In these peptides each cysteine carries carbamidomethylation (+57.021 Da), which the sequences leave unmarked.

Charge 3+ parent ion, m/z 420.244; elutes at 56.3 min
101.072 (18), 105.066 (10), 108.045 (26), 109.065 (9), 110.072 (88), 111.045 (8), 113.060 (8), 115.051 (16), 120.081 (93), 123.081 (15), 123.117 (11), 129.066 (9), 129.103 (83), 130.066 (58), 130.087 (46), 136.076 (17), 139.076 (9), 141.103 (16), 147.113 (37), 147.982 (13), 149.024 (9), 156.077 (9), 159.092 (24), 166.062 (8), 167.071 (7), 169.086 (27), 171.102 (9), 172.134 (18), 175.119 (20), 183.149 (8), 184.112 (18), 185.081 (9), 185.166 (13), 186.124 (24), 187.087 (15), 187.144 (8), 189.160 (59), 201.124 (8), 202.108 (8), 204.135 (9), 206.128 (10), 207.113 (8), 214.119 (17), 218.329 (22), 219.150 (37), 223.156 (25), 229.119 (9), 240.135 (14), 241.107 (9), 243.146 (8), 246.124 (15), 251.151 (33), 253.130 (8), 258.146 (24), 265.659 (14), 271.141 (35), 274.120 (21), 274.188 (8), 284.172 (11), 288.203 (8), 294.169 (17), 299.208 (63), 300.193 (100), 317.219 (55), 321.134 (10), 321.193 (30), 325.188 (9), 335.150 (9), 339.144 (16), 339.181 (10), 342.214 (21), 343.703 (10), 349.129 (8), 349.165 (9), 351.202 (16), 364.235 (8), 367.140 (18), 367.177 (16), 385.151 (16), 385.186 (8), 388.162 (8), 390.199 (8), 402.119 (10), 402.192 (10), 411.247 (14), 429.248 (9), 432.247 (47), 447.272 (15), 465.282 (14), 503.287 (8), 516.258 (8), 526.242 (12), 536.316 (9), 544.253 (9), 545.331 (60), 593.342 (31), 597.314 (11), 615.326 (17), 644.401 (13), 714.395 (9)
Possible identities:
* QPNFKVDGILK: uncertain
Explained peaks: 101.072 -> a1 | 120.081 -> Imm-F | 129.103 -> y1-H2O | 130.087 -> y1-NH3 | 147.113 -> y1 | 187.144 -> y3++ | 545.331 -> y5 | 597.314 -> b5-H2O | 615.326 -> b5 | 644.401 -> y6 | 714.395 -> b6

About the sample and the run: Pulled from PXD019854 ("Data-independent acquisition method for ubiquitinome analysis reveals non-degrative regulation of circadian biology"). Source organism: Homo sapiens. Experimental condition: strain: U2OS; material: cells; treatment: MG132 (proteasome inhibitor); dose: 10 µM; time: 4 h; medium: DMEM with 10% fetal bovine serum; extract: diGly (K-ε-GG) antibody enrichment; fraction: pool P2. Proteins were subjected to digestion with trypsin. The mass spectrometer used was Q Exactive, with HCD as the fragmentation method.